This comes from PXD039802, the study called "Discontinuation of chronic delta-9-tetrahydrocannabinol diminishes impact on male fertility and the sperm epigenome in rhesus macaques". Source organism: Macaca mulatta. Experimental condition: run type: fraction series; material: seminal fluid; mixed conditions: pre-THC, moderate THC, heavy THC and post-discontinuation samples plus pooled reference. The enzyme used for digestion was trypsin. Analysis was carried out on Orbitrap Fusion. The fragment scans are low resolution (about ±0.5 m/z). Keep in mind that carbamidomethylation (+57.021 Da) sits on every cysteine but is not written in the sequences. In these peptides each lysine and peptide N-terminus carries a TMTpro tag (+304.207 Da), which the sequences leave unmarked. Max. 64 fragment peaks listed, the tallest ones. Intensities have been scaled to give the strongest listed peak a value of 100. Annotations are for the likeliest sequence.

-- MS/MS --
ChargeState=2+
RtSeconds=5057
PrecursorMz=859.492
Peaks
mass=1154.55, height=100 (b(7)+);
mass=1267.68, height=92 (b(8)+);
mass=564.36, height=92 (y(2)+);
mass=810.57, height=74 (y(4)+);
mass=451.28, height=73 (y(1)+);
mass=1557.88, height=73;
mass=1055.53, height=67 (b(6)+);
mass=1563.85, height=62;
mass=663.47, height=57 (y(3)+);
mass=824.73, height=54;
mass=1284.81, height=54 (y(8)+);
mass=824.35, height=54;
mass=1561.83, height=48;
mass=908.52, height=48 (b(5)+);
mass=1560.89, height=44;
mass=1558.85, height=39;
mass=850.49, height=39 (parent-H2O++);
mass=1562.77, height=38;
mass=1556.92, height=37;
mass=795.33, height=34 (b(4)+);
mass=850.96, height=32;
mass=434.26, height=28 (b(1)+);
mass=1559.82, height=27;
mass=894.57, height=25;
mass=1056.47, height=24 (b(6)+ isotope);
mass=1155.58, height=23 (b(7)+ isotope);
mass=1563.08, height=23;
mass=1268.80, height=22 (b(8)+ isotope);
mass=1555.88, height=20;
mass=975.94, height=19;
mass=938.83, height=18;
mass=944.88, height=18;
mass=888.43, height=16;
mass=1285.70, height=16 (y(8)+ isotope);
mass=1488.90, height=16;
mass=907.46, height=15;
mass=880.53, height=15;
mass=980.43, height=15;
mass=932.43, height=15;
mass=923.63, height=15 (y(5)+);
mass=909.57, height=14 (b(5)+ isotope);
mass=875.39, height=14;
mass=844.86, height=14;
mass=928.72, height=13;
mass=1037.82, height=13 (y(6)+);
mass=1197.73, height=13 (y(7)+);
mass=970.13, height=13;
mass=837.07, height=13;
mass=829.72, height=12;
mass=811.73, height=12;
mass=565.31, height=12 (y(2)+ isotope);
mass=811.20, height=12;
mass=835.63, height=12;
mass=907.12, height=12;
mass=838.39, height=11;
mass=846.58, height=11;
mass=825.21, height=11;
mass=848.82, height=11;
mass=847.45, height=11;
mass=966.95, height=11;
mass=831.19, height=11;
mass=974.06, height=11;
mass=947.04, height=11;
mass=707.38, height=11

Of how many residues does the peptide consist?
9 residues long.

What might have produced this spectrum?
ESCNLFVLK (99%)

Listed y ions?
y1, y2, y3, y4, y5, y6, y7 and y8.

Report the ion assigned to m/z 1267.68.
For m/z 1267.68, the assignment is b(8)+: the first 8 residues (ESCNLFVL), charge 1+.

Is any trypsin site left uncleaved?
It has none.

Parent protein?
72 kDa type IV collagenase (MMP2, H9Z1R6), residues 63 to 71 (other genes whose proteins hold it: 1).